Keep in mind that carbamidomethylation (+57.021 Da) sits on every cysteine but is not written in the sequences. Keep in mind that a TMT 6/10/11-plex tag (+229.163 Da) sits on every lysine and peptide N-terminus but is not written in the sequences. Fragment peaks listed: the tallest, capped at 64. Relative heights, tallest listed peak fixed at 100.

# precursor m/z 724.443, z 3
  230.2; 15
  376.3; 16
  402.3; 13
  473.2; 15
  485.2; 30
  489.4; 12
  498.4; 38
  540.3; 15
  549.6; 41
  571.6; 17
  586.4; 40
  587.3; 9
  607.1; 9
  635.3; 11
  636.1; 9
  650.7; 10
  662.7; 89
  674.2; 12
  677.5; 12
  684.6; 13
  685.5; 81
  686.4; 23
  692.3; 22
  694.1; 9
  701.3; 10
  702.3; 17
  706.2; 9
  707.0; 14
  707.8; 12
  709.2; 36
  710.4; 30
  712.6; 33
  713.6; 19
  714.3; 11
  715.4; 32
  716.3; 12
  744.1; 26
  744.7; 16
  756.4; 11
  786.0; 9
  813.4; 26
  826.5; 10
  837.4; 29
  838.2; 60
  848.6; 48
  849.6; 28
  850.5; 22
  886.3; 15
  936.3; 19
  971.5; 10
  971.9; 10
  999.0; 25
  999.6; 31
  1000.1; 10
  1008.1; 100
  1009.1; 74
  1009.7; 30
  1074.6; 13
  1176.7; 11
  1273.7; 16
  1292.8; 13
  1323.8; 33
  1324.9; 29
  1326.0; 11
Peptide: ATALVYPEELKPILR, 99%
PTMs: only the fixed ones
Monoisotopic mass: 2170.3131 Da
Intensity explained: 43%
Bonds covered: 10 of 14
Taxon: Mus musculus
Observed mass: 2170.307 Da
Stretches of unproven order: A3-L4, P7-E8, L10-K11
Interpreted peaks:
mz,ion
498.4,y4
485.2,y6 2+
549.6,y7 2+
1323.8,y9
662.7,y9 2+
744.1,y10 2+
936.3,y14 2+
402.3,b2
586.4,b4
685.5,b5
848.6,b6
1074.6,b8
837.4,b11 2+
886.3,b12 2+
999.6,b14 2+
473.2,b3 or b7 2+
587.3,b4 isotope
686.4,b5 isotope
849.6,b6 isotope
1324.9,y9 isotope

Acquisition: The analysed material came from Mus musculus. Sample conditions: strain: embryonic stem cells; material: cells; extract: CAPTURE2.0 biotin pull-down (biotinylated dCas9 with MIR-targeting sgRNAs). Proteolysis was carried out with trypsin. Recorded with CID fragmentation (instrument: Orbitrap Eclipse). Fragments were measured at unit resolution, so match them within 0.5 m/z.